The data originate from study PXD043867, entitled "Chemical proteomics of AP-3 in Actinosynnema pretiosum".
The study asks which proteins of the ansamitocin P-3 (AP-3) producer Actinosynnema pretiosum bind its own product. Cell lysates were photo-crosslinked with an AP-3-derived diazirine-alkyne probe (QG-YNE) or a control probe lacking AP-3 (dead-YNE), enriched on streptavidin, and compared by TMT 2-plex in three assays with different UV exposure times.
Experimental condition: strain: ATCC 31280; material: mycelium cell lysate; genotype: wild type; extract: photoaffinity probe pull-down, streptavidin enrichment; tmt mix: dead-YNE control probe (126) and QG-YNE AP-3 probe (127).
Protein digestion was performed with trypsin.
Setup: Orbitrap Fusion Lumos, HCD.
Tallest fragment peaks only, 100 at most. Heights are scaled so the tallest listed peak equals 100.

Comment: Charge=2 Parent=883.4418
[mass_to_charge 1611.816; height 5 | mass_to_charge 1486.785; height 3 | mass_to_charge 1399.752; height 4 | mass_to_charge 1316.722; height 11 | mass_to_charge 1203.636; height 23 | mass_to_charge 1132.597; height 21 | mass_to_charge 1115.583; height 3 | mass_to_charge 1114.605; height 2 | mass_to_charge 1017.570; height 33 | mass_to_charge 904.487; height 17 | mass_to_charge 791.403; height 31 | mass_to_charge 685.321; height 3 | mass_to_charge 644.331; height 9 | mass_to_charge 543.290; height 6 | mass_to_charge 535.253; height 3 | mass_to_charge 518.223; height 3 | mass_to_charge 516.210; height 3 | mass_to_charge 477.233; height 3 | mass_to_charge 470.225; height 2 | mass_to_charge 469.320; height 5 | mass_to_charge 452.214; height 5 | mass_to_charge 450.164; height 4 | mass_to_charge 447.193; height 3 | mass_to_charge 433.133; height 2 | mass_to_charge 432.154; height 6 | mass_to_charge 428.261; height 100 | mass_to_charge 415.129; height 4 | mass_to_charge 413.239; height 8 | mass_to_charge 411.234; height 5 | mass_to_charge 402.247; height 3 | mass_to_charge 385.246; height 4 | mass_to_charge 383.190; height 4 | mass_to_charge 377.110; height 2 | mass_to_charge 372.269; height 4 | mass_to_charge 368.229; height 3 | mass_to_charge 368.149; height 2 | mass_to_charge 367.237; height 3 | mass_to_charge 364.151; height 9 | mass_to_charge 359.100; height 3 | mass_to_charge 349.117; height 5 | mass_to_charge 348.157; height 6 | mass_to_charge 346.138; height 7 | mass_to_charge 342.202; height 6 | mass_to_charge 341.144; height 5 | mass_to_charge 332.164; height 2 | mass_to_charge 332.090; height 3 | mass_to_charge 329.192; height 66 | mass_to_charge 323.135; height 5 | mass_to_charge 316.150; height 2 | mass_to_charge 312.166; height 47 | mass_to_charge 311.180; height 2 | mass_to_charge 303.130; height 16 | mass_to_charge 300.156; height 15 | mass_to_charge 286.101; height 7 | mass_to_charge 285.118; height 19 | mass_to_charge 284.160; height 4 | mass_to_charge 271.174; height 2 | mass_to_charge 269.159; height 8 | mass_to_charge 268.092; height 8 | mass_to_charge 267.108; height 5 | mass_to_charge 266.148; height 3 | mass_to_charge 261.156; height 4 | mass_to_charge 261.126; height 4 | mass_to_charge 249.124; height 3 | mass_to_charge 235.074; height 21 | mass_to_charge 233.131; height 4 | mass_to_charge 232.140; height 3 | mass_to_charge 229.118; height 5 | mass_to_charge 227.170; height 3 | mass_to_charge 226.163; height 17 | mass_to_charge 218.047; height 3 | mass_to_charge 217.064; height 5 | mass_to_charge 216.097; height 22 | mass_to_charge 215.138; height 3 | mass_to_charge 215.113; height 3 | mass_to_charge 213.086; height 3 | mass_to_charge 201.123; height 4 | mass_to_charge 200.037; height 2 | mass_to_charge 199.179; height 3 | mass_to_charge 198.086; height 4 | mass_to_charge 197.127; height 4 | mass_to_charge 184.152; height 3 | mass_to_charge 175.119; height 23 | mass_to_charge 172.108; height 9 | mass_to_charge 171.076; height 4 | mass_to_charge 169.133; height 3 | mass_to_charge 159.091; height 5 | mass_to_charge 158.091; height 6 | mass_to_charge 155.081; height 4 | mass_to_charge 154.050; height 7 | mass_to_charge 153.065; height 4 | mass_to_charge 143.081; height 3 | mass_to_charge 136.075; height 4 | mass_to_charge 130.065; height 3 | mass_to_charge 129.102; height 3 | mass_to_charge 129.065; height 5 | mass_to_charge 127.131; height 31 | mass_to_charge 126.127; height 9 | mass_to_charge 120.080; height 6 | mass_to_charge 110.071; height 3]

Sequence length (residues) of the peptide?
It contains 16 residues.

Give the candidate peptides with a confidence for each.
1. TNSM(ox)LADLIFTDVPGR - confident

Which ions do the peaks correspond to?
imm. F (120.080), int PG (155.081), y_1-NH3 (158.091), int VP-CO (169.133), y_1 (175.119), int VP (197.127), b_2-H2O (198.086), int DL-CO (201.123), y_2-NH3 (215.113), b_2 (216.097), int SM(ox)-H2O (217.064), int DL (229.118), y_2 (232.140), int M(ox)L-CO (233.131), int SM(ox) (235.074), int FT (249.124), int M(ox)L (261.126), b_3-H2O (285.118), b_3-NH3 (286.101), int LAD (300.156), b_3 (303.130), y_3-H2O (311.180), y_3-NH3 (312.166), int TDV (316.150), y_3 (329.192), int M(ox)LA (332.164), int DLI (342.202), int FTD-H2O (346.138), int SM(ox)L (348.157), int NSM(ox) (349.117), int FTD (364.151), y_4-NH3 (411.234), int LADL (413.239), y_4 (428.261), b_4-H2O (432.154), int M(ox)LAD (447.193), b_4 (450.164), int IFTD (477.233), y_5 (543.290), y_6 (644.331), y_7 (791.403), y_8 (904.487), y_9 (1017.570), y_10 (1132.597), y_11 (1203.636), y_12 (1316.722), y_13-CH4SO (1399.752), y_14-CH4SO (1486.785)

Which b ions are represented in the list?
b2, b3 and b4.

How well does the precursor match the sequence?
The calculated m/z is 883.4431, so the error is -1.5 ppm.

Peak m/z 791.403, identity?
The peak at m/z 791.403 is the ion y_7, which here means the last 7 residues (FTDVPGR), charge 1+.